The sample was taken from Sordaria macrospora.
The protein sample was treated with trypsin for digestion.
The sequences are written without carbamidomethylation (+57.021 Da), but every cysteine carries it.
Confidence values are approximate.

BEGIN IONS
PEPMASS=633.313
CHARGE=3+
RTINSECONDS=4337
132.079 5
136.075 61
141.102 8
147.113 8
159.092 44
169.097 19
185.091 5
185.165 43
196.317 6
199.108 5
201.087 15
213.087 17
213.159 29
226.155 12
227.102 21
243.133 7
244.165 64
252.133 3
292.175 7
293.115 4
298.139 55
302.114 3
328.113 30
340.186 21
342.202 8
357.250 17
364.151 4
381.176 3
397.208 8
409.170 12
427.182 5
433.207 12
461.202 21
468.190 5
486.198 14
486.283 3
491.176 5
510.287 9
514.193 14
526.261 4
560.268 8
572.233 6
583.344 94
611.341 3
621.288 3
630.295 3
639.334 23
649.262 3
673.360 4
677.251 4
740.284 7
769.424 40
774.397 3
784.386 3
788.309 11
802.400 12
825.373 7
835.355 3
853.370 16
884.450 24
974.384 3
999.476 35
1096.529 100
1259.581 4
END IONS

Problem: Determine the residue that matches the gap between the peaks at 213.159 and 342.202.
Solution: The residue mass of glutamate (E) is 129.043, which matches the gap of 129.043.

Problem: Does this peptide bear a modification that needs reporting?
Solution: No, none.

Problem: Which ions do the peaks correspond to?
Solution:
ion	m/z
imm. Y	136.075
PA-CO internal	141.102
y1	147.113
imm. W	159.092
PA internal	169.097
PD-CO internal	185.091
a2	185.165
EP-CO internal	199.108
AE internal	201.087
PD internal	213.087
b2	213.159
y2-H2O	226.155
EP internal	227.102
LE internal	243.133
y2	244.165
y5^2	292.175
EY internal	293.115
EPA internal	298.139
DW internal	302.114
PDD internal	328.113
LEP internal	340.186
b3	342.202
y3	357.250
AEY internal	364.151
EPAE internal	427.182
PAEY internal	461.202
YPDD internal	491.176
b5	510.287
PDDW internal	514.193
WPEL internal	526.261
y5	583.344
a6	611.341
y10-H2O^2	621.288
y10^2	630.295
b6	639.334
PDDWPE internal	740.284
y6	769.424
a7	774.397
b7-H2O	784.386
b7	802.400
y7	884.450
y8	999.476
y9	1096.529
y10	1259.581

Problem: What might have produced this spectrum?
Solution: VLEPAEYPDDWPELPK
Confidence in the match: near certain, 99%

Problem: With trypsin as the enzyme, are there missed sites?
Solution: None were missed.

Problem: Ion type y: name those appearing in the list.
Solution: y1, y2, y3, y5, y6, y7, y8, y9 and y10.

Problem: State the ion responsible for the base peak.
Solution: The ion y9 accounts for m/z 1096.529: the last 9 residues (PDDWPELPK), charge 1+.

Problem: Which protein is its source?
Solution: Cholesterol oxidase (SMACR_07547, A0A8S8ZZV0), residues 266 to 281.